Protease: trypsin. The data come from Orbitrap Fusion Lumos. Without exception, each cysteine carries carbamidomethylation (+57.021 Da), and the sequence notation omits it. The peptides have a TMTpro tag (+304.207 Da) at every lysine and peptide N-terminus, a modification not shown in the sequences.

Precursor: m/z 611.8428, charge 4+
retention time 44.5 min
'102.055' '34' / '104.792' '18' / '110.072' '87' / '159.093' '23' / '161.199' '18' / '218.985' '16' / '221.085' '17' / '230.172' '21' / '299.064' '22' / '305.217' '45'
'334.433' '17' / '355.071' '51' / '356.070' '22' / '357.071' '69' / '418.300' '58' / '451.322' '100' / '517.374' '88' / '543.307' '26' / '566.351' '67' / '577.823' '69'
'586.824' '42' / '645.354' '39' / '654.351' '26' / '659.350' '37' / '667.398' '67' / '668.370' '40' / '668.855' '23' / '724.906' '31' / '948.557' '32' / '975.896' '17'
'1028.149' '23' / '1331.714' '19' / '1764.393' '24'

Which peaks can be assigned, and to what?
102.06 [immonium E] | 110.07 [immonium H] | 305.22 [cleaved tag] | 418.30 [b1] | 451.32 [y1] | 517.37 [b2] | 543.31 [b7++] | 566.35 [y2] | 577.82 [b8-H2O++] | 586.82 [b8++] | 659.35 [b9-H2O++] | 667.40 [y3] | 668.37 [b9++] | 724.91 [b10++] | 948.56 [b6]

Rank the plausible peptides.
LVPYGNHSYLESLTDK
Est. probability: 0.99
Runners-up: -

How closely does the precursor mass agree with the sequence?
Error +7.2 ppm vs. calculated m/z 611.8384.

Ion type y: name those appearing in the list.
y1, y2 and y3.

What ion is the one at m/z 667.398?
The peak at m/z 667.398 is y3: the last 3 residues (TDK), charge 1+.

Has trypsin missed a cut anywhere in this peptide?
It has none.